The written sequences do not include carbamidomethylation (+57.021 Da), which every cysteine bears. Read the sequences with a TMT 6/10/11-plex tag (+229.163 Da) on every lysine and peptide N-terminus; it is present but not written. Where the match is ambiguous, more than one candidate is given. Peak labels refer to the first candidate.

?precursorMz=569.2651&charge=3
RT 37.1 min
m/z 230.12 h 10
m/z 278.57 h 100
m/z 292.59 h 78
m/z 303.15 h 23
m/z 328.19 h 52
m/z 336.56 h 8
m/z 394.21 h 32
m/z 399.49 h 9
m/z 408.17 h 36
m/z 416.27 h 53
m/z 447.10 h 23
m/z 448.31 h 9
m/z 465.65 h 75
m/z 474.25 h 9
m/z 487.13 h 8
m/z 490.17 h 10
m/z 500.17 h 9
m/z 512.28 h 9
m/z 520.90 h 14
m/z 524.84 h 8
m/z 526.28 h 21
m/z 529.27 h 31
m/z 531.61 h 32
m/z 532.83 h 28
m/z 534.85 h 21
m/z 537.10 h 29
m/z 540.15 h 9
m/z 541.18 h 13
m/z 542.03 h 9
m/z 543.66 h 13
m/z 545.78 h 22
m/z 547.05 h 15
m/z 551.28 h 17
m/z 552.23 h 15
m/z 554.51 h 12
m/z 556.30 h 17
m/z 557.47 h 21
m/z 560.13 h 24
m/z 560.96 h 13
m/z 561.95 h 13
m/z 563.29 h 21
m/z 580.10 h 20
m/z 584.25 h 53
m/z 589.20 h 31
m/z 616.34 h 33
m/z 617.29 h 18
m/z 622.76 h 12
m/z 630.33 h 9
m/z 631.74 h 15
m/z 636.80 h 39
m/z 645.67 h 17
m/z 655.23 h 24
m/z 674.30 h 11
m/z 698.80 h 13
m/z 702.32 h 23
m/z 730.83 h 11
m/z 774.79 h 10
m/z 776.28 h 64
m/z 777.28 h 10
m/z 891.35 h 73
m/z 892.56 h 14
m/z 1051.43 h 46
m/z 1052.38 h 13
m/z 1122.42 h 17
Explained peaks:
292.59  b3 2+
303.15  y3
328.19  b4 2+
408.17  b5 2+
416.27  y4
447.10  b2
465.65  b6 2+
512.28  y5-NH3
526.28  y9 2+
529.27  y5
545.78  b7 2+
556.30  a3
563.29  prec-H2O 3+
584.25  b3
589.20  b8 2+
616.34  y6
617.29  y6 isotope
630.33  y11 2+
636.80  b9-H2O 2+
645.67  b9 2+
655.23  b4
702.32  b10 2+
730.83  b11 2+
776.28  y7
777.28  y7 isotope
891.35  y8
1051.43  y9
1052.38  y9 isotope
1122.42  y10
Best match: GCHACDCSILGAR
Confidence in the match: 0.99
Alternatives: -
Chemical formula: C64[13C]4H113N22[15N]O22S3
Calculated mass: 1704.7697 Da
Error: +2.2 ppm
Share of listed intensity explained: 61%
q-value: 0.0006
Order not fixed by the main ion series: G1-C2, A12-R13

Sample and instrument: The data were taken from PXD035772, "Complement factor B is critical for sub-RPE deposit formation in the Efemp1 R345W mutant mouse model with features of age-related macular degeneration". The sample is from Mus musculus. Digestion protease: trypsin. MS instrument: Orbitrap Fusion Lumos | fragmentation: CID. MS2 resolution: low (0.5 m/z tolerance).